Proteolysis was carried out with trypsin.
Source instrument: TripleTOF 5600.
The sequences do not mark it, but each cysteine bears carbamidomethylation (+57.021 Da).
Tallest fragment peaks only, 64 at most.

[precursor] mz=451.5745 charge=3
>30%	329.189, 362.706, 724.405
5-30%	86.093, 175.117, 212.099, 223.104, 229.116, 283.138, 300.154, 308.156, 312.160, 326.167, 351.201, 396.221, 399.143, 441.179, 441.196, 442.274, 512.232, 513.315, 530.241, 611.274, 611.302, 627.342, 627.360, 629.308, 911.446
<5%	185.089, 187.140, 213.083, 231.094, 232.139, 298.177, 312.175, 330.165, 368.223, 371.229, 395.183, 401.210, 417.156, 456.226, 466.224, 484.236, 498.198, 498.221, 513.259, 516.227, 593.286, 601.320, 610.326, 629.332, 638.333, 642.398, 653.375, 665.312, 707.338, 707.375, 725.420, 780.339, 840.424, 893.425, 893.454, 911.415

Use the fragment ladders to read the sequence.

With a charge of 3+, the precursor at m/z 451.5745 amounts to 1351.702 Da as a neutral molecule.

The y ladder begins at 19.018 (water plus a proton) and is read from the C-terminus:
y1 175.117: +156.099 = R
y2 232.139: +57.022 = G
y3 329.189: +97.050 = P
y4 442.274: +113.085 = L/I
y5 513.315: +71.041 = A
y6 627.360: +114.045 = N
y7 724.405: +97.045 = P
Last y ion to MH+: 628.30 = a gap that this step does not resolve

Take a proton (1.007) as the start and read the b series from the N-terminus:
b2 231.094: +230.087 = a gap that could be E + T
b? 530.241: +299.147 = a gap that could be L/I + W
b? 629.308: +99.067 = V
b? 840.424: +211.116 = a gap that this step does not resolve
b? 911.446: +71.022 = A

Reading, N- to C-terminus: [gap 230.087][gap 299.147]VPNALPGR (unresolved stretches are given as masses). I and L are not distinguished.

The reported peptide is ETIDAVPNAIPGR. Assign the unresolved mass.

Gap 230.087 -> ET (230.090)
Gap 299.147 -> IDA (299.148)
The whole peptide comes to 1351.710 Da, against 1351.702 measured.

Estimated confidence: 99%
Labelled peaks: 175.117 [y1]; 232.139 [y2]; 329.189 [y3]; 442.274 [y4]; 513.315 [y5]; 627.360 [y6]; 724.405 [y7]; 362.706 [y7²⁺]; 231.094 [b2]; 530.241 [b5]; 629.308 [b6]; 840.424 [b8]; 911.446 [b9]; 312.160 [y3-NH3]; 610.326 [y6-NH3]; 707.375 [y7-NH3]; 213.083 [b2-H2O]; 326.167 [b3-H2O]; 441.196 [b4-H2O]; 512.232 [b5-H2O]; 611.302 [b6-H2O]; 893.425 [b9-H2O]; 229.116 [int ID]; 283.138 [int PNA]; 300.154 [int IDA]; 330.165 [int TID]; 396.221 [int PNAI]; 86.093 [imm L/I]